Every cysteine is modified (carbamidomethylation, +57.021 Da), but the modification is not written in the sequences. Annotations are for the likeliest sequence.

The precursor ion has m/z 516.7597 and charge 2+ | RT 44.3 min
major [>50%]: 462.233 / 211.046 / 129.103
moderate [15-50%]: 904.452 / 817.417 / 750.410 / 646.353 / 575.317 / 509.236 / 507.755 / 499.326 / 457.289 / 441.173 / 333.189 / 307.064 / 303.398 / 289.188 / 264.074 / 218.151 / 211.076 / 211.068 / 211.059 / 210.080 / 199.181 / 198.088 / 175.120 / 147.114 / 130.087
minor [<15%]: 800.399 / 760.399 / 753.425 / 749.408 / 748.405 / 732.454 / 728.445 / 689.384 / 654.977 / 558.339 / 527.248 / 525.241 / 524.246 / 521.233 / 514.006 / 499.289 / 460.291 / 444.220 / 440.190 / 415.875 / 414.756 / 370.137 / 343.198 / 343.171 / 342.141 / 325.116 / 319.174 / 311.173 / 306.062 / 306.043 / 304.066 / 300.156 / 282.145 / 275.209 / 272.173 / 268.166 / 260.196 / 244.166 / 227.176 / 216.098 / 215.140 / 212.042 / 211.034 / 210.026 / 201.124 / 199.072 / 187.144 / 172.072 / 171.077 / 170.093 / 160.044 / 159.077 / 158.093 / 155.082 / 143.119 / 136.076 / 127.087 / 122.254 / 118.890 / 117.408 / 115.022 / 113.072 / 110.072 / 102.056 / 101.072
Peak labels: y1 +R at 175.120, y3 +SA at 333.189, y4 +E at 462.233, y5 +I at 575.317, y6 +A at 646.353, y7 +N at 760.399, y8 +G at 817.417, y9 +S at 904.452, b2 +QS at 216.098, y1-NH3 at 158.093, y4-H2O at 444.220, y8-NH3 at 800.399, b2-H2O at 198.088, b2-NH3 at 199.072, b4-NH3 at 370.137, b5-H2O at 440.190, b5-NH3 at 441.173, a1 at 101.072, p-H2O^2 at 507.755, Imm-E at 102.056
Putative IDs:
  QSGNAIESAR (prob. 0.99)
Elemental formula: C40H69N15O17
Mass error: +5.1 ppm
Explained intensity: 29%
Protein's organism: Drosophila melanogaster
Observed mass: 1031.505 Da
Stretches of unproven order: S8-A9

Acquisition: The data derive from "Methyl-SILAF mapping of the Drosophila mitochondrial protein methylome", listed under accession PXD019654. The biological source of the sample is Drosophila melanogaster. The digestion used trypsin. Fragmentation by HCD.